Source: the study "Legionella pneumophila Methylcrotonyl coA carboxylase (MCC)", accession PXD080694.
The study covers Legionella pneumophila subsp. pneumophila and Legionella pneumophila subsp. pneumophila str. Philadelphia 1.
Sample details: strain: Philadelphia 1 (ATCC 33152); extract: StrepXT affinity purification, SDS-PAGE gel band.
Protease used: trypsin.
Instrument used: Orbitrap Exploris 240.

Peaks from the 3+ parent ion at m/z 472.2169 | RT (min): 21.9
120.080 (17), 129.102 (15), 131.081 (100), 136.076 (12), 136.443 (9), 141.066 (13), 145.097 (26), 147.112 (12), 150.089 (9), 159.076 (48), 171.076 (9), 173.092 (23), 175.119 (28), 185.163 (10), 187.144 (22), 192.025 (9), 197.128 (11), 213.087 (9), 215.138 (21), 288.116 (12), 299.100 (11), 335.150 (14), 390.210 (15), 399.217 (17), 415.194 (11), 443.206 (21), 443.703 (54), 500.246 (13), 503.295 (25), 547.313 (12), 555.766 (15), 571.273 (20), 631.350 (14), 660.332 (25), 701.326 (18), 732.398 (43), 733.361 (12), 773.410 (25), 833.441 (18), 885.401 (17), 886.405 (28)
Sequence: SAEELGGAEVHC[Carbamidomethyl]R
Certainty: firm, 99%
Mods: carbamidomethylation on C12
Elemental formula: C56H91N19O22S
Calculated monoisotopic mass: 1413.6307 Da
Error: -1.3 ppm
Cleavages seen: 6 of 12
From protein: Propionyl CoA carboxylase beta subunit (lpg1827, Q5ZUH1)
Location: 228-240
Peptide ends: one end was not made by the enzyme
Order taken from the database: S1-A2, E4-L5, G6-E9, V10-H11
Matched peaks:
a2: 131.081
b2-H2O: 141.066
b2: 159.076
y1: 175.119
b3: 288.116
y2: 335.150
y8(2+): 443.206
y4: 571.273
y8: 885.401